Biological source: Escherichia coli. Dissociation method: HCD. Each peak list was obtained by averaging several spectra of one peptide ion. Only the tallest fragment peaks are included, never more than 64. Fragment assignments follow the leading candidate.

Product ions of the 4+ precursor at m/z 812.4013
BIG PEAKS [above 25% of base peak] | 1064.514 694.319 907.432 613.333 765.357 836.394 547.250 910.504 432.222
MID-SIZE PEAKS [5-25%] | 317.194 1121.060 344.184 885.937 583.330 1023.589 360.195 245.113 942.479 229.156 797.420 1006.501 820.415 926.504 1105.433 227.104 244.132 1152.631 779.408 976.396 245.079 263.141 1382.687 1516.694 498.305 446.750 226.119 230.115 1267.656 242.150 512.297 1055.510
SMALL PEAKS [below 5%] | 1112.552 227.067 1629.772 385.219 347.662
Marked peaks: [(227.07, "internal-ED-H2O"), (242.15, "internal-VAA"), (244.13, "internal-DK"), (245.08, "internal-ED"), (317.19, "y3"), (347.66, "y6²⁺"), (385.22, "b3"), (432.22, "y4"), (446.75, "b8-H2O²⁺"), (498.31, "b4"), (512.30, "b9²⁺"), (547.25, "y5"), (613.33, "b5"), (694.32, "y6"), (765.36, "y7"), (779.41, "b7-H2O"), (797.42, "b7"), (820.42, "b14²⁺"), (836.39, "y8"), (885.94, "b15²⁺"), (907.43, "y9"), (910.50, "b8"), (942.48, "b16²⁺"), (1006.50, "y10"), (1023.59, "b9"), (1055.51, "b18-H2O²⁺"), (1064.51, "b18²⁺"), (1112.55, "b19-NH3²⁺"), (1121.06, "b19²⁺"), (1152.63, "b10"), (1267.66, "b11"), (1382.69, "b12")]
Potential peptides:
1) RVEIDPSLLEDDKEMLEDLVAAAFN(+0.98)DAAR - 0.99
Mods: deamidation on N25
Formula: C139H224N36O51S
Calculated mass: 3245.5762 Da
Explained intensity: 82%
Protein's organism: Escherichia coli
Residues the ladder does not order: R1-E3, P6-S7, K13-E14, E17-D18, A27-R29